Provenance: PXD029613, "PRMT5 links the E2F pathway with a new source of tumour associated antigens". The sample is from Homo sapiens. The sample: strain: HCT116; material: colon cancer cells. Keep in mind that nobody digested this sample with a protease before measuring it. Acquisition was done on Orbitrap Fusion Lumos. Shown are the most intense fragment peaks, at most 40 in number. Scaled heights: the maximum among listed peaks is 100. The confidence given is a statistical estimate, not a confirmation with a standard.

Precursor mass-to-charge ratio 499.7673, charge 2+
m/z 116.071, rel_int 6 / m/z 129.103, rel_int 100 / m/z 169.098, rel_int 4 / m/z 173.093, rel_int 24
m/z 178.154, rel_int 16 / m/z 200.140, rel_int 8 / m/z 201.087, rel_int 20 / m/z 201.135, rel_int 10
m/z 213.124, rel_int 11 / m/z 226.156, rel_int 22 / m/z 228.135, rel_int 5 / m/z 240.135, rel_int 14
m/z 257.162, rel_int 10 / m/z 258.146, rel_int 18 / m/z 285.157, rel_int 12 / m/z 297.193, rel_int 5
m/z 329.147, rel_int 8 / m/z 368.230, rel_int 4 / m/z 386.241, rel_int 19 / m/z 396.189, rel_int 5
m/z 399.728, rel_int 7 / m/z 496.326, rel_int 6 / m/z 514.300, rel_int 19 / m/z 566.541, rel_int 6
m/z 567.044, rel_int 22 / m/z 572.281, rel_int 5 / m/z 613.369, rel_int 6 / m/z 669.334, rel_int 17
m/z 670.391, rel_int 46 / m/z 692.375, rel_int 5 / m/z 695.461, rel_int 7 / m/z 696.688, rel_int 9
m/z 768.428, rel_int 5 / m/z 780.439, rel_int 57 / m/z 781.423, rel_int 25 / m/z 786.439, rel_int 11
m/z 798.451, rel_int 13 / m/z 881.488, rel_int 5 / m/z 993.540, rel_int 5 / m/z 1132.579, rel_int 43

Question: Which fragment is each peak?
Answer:
- a2, 173.093
- b2, 201.087
- y3-H2O, 240.135
- y3, 258.146
- int(QGV), 285.157
- int(KPA), 297.193
- b3, 329.147
- y4-H2O, 368.230
- y4, 386.241
- y8^2, 399.728
- y5, 514.300
- y6, 613.369
- y7, 670.391
- y8-NH3, 781.423
- y8, 798.451

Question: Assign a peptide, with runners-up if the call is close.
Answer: AEQGVQKPAA
Est. probability: 99%